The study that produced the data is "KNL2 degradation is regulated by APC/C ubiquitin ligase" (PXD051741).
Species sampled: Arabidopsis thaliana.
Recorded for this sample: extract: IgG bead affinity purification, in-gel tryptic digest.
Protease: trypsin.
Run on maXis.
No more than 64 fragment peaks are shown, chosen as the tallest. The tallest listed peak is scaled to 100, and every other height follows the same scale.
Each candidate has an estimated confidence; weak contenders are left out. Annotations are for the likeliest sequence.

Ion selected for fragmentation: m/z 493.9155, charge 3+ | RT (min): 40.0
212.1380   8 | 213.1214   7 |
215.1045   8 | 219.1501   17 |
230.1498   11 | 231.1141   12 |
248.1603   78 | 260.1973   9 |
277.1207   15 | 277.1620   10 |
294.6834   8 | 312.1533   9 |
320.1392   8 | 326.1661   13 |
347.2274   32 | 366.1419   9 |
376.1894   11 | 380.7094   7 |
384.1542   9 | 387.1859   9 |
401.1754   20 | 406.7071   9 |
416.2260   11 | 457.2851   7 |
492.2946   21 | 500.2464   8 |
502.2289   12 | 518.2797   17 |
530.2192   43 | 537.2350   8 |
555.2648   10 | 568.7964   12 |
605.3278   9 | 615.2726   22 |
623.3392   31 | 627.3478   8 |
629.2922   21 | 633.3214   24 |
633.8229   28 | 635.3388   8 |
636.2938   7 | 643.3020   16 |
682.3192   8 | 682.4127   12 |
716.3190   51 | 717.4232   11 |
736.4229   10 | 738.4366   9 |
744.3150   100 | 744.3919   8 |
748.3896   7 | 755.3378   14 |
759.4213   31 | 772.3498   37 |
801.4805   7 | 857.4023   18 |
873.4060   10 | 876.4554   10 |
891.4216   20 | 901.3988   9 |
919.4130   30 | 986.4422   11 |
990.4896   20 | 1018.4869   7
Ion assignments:
215.1045  b2
230.1498  y2-H2O
248.1603  y2
347.2274  y3
376.1894  int(EFV)
401.1754  int(ERD)
500.2464  b4
530.2192  int(ERDE)
568.7964  y9++
605.3278  y5-H2O
615.2726  b5
623.3392  y5
633.3214  y10++
633.8229  y10++ isotope
716.3190  a6
736.4229  y6
744.3150  b6
857.4023  b7
986.4422  b8
Call: DVERDEIEFVTK
Certainty: 99%
Formula: C64H102N16O24
Theoretical neutral mass: 1478.7253 Da
Share of listed intensity explained: 49%
Bonds covered: 9 of 11
Order not fixed by the main ion series: D1-V2, T11-K12